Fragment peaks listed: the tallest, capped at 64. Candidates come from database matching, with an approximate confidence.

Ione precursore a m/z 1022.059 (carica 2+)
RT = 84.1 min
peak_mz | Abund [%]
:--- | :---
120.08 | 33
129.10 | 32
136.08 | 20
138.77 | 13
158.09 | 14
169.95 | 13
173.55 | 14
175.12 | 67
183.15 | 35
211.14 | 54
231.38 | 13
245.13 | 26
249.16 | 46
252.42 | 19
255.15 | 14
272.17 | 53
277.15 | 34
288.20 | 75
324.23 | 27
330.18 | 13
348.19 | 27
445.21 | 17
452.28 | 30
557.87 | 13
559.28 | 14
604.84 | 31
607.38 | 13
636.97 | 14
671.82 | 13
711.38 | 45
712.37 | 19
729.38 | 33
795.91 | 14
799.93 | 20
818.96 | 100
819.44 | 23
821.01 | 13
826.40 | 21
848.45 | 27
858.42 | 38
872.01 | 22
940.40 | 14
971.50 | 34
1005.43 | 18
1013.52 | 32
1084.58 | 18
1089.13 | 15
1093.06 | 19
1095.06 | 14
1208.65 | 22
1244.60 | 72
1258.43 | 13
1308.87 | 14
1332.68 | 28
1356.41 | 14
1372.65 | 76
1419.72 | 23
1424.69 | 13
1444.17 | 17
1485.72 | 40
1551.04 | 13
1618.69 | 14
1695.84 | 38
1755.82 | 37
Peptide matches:
1) YLAPLLQC[+57.0215]LIEGLSAEPR | 90%
PTMs: carbamidomethylation on C8
Formula: C92H151N23O27S
Calculated mass: 2042.0870 Da
Matched intensity: 32%
Source protein: Importin subunit beta-1 (KPNB1, Q14974)
Location: 448-465
Species: Homo sapiens
Observed mass: 2042.103 Da
Order not shown by the fragments: Y1-L2, L5-C8, G12-L13, S14-E16
Assigned peaks: immonium Y = 136.08; y1-NH3+ = 158.09; y1+ = 175.12; a2+ = 249.16; y2-NH3+ = 255.15; y2+ = 272.17; b2+ = 277.15; int PLL = 324.23; b3-H2O+ = 330.18; b3+ = 348.19; int PLLQ = 452.28; y5+ = 559.28; y7-H2O+ = 711.38; y7-NH3+ = 712.37; y7+ = 729.38; y14++ = 799.93; y15++ = 848.45; y8+ = 858.42; y10+ = 1084.58

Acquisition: Taxonomy: Homo sapiens. Recorded for this sample: clinical group: histologically normal; time: fetal; material: liver; extract: basic reversed-phase peptide fractionation; method: basic reversed-phase fractionation, LTQ Orbitrap Elite; fraction: 05. Precursor fragmentation: HCD.